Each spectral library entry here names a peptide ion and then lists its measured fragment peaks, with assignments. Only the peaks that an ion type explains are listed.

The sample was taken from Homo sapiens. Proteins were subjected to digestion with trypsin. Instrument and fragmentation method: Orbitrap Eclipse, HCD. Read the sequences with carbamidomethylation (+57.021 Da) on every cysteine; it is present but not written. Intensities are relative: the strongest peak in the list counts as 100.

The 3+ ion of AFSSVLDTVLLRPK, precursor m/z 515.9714
mz:120.081 int:100.0 [F immonium]
mz:129.103 int:7.4 [y1-H2O]
mz:187.109 int:7.4 [int(SV)]
mz:191.117 int:52.6 [a2]
mz:219.115 int:17.6 [b2]
mz:256.130 int:22.7 [int(SSV-H2O)]
mz:274.139 int:13.0 [int(SSV)]
mz:400.262 int:9.4 [y3]
mz:513.354 int:17.9 [y4]
mz:626.433 int:36.0 [y5]
mz:725.499 int:16.6 [y6]
mz:826.553 int:23.5 [y7]
mz:941.583 int:32.4 [y8]
mz:1054.661 int:21.4 [y9]
Assignment confidence: 0.99

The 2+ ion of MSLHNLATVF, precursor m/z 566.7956
mz:120.081 int:100.0 [F immonium]
mz:166.086 int:49.2 [y1]
mz:173.128 int:22.4 [int(SL-CO)]
mz:201.123 int:25.0 [int(SL)]
mz:265.153 int:12.0 [y2]
mz:425.715 int:10.9 [b8-H2O++]
mz:583.267 int:17.6 [b5]
mz:696.349 int:32.2 [b6]
mz:767.389 int:19.0 [b7]
mz:850.419 int:59.4 [b8-H2O]
mz:868.436 int:19.8 [b8]
Assignment confidence: 0.99

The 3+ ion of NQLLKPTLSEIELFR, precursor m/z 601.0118
mz:120.081 int:98.6 [F immonium]
mz:175.120 int:42.9 [y1]
mz:243.109 int:49.6 [b2]
mz:564.313 int:89.8 [y4]
mz:666.876 int:51.7 [y11++]
mz:677.394 int:90.8 [y5]
mz:806.441 int:36.3 [y6]
mz:893.475 int:94.4 [y7]
mz:894.485 int:100.0 [y7 isotope]
mz:1204.679 int:46.8 [y10]
Assignment confidence: 0.99

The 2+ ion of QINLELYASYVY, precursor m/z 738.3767
mz:136.075 int:100.0 [Y immonium]
mz:182.082 int:13.4 [y1]
mz:214.156 int:6.1 [a2]
mz:242.151 int:4.5 [b2]
mz:251.103 int:6.9 [int(SY)]
mz:281.149 int:12.4 [y2]
mz:339.163 int:5.3 [b3-NH3]
mz:452.253 int:6.1 [b4-NH3]
mz:470.260 int:7.9 [int(INLE)]
mz:580.312 int:4.4 [b5-H2O]
mz:581.292 int:9.9 [b5-NH3]
mz:598.319 int:15.4 [b5]
mz:693.395 int:5.0 [b6-H2O]
mz:694.378 int:9.1 [b6-NH3]
mz:711.403 int:24.6 [b6]
mz:857.440 int:3.8 [b7-NH3]
mz:874.466 int:11.7 [b7]
mz:1014.522 int:12.0 [b9-H2O]
Assignment confidence: 0.99

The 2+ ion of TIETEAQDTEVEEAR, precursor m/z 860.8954
mz:187.144 int:92.1 [a2]
mz:215.139 int:56.5 [b2]
mz:246.158 int:24.5 [y2]
mz:344.182 int:25.2 [b3]
mz:504.242 int:29.7 [y4]
mz:833.401 int:34.1 [y7]
mz:948.425 int:47.6 [y8]
mz:1076.492 int:65.4 [y9]
mz:1147.532 int:100.0 [y10]
mz:1377.600 int:46.6 [y12]
Assignment confidence: 0.99

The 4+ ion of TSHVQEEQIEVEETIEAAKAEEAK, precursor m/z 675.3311
mz:129.102 int:23.4 [y1-H2O]
mz:130.087 int:14.5 [y1-NH3]
mz:147.113 int:23.9 [y1]
mz:201.123 int:34.0 [y2-NH3]
mz:218.149 int:23.1 [y2]
mz:229.118 int:16.4 [int(EV)]
mz:243.133 int:21.7 [int(IE)]
mz:406.183 int:16.3 [b7++]
mz:425.214 int:19.3 [b4]
mz:470.209 int:27.3 [b8++]
mz:547.273 int:18.5 [y5]
mz:553.272 int:20.2 [b5]
mz:580.809 int:30.2 [y11++]
mz:636.324 int:20.0 [y12-H2O++]
mz:645.332 int:43.0 [y12++]
mz:682.317 int:52.0 [b6]
mz:700.845 int:22.5 [y13-H2O++]
mz:701.346 int:24.6 [y13-NH3++]
mz:709.850 int:67.9 [y13++]
mz:746.400 int:32.3 [y7]
mz:759.387 int:56.2 [y14++]
mz:811.364 int:50.5 [b7]
mz:814.903 int:22.2 [y15-H2O++]
mz:817.444 int:28.7 [y8]
mz:823.909 int:46.0 [y15++]
mz:939.417 int:100.0 [b8]
mz:946.478 int:58.4 [y9]
mz:1052.506 int:14.0 [b9]
mz:1059.567 int:24.6 [y10]
mz:1160.610 int:28.5 [y11]
Assignment confidence: 0.99